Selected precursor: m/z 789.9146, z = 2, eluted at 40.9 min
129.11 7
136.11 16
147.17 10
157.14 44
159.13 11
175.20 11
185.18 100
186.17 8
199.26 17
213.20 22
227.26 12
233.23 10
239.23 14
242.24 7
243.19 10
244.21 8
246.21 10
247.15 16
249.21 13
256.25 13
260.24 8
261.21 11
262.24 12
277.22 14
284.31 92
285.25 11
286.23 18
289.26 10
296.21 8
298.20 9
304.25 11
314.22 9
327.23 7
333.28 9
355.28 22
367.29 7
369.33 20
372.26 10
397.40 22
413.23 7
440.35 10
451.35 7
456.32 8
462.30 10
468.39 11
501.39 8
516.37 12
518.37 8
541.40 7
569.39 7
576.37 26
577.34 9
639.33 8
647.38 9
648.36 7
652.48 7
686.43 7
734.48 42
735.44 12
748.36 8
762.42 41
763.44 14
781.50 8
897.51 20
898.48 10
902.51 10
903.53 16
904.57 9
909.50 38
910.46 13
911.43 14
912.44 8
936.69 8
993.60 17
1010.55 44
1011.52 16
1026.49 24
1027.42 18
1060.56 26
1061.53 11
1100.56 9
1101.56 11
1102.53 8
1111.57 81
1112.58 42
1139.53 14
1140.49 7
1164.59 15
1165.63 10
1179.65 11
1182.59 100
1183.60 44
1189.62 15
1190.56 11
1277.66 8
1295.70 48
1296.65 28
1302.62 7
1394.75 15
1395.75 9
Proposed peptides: {"AIVLATTFWNEADK": "99%"}
Modified residues: none; Calculated monoisotopic mass: 1577.8090 Da; Precursor mass error: +3.6 ppm; Explained intensity: 57%; Bond coverage: 12 of 13; Protein match: pyridoxal 5'-phosphate synthase (glutamine hydrolyzing) (Nmar_1479, A9A4S1); Location: 276-289; Species: Nitrosopumilus maritimus; Precursor neutral mass: 1577.815 Da; Residues whose order the peaks leave open: A1-I2
Explained peaks: y1 (147.17); y2 (262.24); y3 (333.28); y4 (462.30); y5 (576.37); y6 (762.42); y7 (909.50); y8 (1010.55); y9 (1111.57); y10 (1182.59); y11 (1295.70); y12 (1394.75); b2 (185.18); b3 (284.31); b4 (397.40); b5 (468.39); b6 (569.39); y1-H2O (129.11); y10-H2O (1164.59); y11-H2O (1277.66); b5-NH3 (451.35); b7-H2O (652.48); b10-NH3 (1100.56); a2 (157.14); a3 (256.25); a4 (369.33); a5 (440.35); a6 (541.40); imm. W (159.13); y5 isotope (577.34); y6 isotope (763.44); y7 isotope (910.46); y8 isotope (1011.52); y9 isotope (1112.58); y10 isotope (1183.60); y11 isotope (1296.65); y12 isotope (1395.75)

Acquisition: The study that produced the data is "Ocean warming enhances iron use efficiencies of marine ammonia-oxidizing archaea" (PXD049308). Organism of origin: Nitrosopumilus maritimus SCM1. Recorded for this sample: strain: SCM1; material: whole cells; medium: trace metal clean medium with 1 mM ammonia. The proteins had been digested by trypsin. Analysis was carried out on Orbitrap Fusion. Fragments were measured at unit resolution, so match them within 0.5 m/z.